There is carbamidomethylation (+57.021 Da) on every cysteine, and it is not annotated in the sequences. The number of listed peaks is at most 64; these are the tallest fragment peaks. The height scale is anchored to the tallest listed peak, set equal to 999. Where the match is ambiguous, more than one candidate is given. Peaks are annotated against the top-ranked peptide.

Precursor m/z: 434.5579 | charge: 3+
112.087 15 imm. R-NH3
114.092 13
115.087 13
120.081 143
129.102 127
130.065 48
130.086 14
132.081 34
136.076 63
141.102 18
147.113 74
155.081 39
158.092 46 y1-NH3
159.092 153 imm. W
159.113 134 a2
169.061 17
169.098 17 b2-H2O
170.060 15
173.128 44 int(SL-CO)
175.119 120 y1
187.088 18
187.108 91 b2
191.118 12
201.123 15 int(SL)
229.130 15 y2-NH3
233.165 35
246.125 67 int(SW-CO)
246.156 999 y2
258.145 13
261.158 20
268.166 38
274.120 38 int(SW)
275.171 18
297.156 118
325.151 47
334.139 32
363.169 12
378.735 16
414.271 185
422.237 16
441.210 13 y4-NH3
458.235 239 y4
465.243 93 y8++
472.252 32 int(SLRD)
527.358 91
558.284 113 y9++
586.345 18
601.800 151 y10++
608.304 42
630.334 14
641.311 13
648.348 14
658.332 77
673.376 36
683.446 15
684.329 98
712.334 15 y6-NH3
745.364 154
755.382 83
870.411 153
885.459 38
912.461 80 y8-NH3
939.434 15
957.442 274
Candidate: VSWSLRDPDAR, 99%
Error: -0.4 ppm; Explained intensity: 52%; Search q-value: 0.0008; Protein match: Polyadenylate-binding protein (A0A3Q7JGW9); Residues: 85-95; Protein's organism: Solanum lycopersicum

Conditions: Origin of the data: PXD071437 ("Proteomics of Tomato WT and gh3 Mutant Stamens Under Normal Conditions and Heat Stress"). The sample analysed here came from Solanum lycopersicum. Sample details: strain: Micro-Tom; material: stamens from 10 mm floral buds. The enzyme used for digestion was trypsin. Instrument | Q Exactive.